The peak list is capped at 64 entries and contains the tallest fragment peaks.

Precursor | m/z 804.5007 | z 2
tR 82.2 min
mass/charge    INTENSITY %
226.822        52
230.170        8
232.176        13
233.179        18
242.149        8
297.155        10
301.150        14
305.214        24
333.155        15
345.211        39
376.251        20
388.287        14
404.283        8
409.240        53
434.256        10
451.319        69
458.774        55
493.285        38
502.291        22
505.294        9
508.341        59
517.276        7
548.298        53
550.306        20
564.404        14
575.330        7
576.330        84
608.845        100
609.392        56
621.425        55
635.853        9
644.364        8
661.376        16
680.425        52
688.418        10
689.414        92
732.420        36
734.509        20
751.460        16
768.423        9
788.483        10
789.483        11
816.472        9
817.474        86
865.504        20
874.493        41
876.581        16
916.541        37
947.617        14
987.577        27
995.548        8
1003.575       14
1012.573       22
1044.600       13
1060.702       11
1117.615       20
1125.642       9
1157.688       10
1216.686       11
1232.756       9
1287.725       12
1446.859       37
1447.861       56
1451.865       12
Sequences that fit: {"(+304.21)-AGDIAAAIGLK(+304.21)": "99%"}
Theoretical neutral mass: 1606.9903 Da; Precursor mass error: -2.2 ppm; Cleavages seen: 8 of 10; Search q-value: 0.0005
Peak identities: internal AIG at 242.149, cleaved tag at 305.214, b1 at 376.251, y1 at 451.319, b3 at 548.298, y2 at 564.404, y3 at 621.425, b4 at 661.376, b5 at 732.420, y4 at 734.509, b7 at 874.493, y6 at 876.581, y7 at 947.617, b8 at 987.577, b9 at 1044.600, y8 at 1060.702, b10 at 1157.688, y10 at 1232.756
Probably co-isolated: (+304.21)-EAAIQVSNVAIFNAATGK(+304.21) [z=3] - b2 at 505.294, y2 at 508.341, b3 at 576.330, y3 at 609.392, y4 at 680.425, b4 at 689.414, y5 at 751.460, b5 at 817.474, y6 at 865.504, b6 at 916.541, b7 at 1003.575, y7 at 1012.573, b8 at 1117.615, b9 at 1216.686, b10 at 1287.725

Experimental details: The proteins had been digested by trypsin. Instrument of acquisition: Orbitrap Fusion Lumos.